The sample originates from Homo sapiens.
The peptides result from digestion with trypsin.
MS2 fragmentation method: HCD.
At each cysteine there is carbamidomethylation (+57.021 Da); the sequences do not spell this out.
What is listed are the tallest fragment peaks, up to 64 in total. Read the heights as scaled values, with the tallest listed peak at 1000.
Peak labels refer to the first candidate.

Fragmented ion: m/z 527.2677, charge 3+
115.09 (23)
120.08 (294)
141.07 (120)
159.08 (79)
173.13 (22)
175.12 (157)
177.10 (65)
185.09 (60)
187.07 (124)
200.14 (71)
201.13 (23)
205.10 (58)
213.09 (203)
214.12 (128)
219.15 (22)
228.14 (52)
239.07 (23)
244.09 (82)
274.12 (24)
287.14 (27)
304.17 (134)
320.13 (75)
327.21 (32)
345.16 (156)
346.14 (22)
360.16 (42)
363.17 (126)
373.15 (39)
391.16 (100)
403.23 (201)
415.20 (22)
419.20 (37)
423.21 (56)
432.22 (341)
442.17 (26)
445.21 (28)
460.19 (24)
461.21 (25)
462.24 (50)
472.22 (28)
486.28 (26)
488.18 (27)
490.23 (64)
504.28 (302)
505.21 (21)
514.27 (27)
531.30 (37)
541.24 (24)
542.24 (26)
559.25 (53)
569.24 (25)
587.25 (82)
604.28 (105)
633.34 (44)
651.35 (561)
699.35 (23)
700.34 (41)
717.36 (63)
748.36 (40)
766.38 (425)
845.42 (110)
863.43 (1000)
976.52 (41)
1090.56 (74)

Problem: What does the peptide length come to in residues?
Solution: Length: 14 residues.

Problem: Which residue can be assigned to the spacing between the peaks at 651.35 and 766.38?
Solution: The gap equals 115.03 and corresponds to aspartate (D), which has a residue mass of 115.03.

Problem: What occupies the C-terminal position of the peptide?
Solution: R = arginine.

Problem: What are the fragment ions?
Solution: 175.12 y_1 | 304.17 y_2 | 403.23 y_3 | 504.28 y_4 | 651.35 y_5 | 766.38 y_6 | 863.43 y_7 | 432.22 y_7 2+ | 976.52 y_8 | 1090.56 y_9 | 187.07 b_2 | 244.09 b_3 | 391.16 b_4 | 490.23 b_5 | 604.28 b_6 | 717.36 b_7 | 287.14 y_2-NH3 | 633.34 y_5-H2O | 748.36 y_6-H2O | 845.42 y_7-H2O | 423.21 y_7-H2O 2+ | 373.15 b_4-H2O | 472.22 b_5-H2O | 587.25 b_6-NH3 | 699.35 b_7-H2O | 700.34 b_7-NH3 | 159.08 a_2 | 363.17 a_4 | 462.24 a_5 | 173.13 TV-CO internal | 177.10 GF-CO internal | 185.09 PD-CO internal | 200.14 NL-CO internal | 201.13 TV internal | 205.10 GF internal | 213.09 PD internal | 214.12 VN internal | 228.14 NL internal | 320.13 DGF internal | 327.21 VNL internal | 360.16 PDF internal | 419.20 DGFV internal | 461.21 PDFT internal | 120.08 immonium F

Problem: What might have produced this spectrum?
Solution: ADGFVNLPDFTVER
Probability: 99%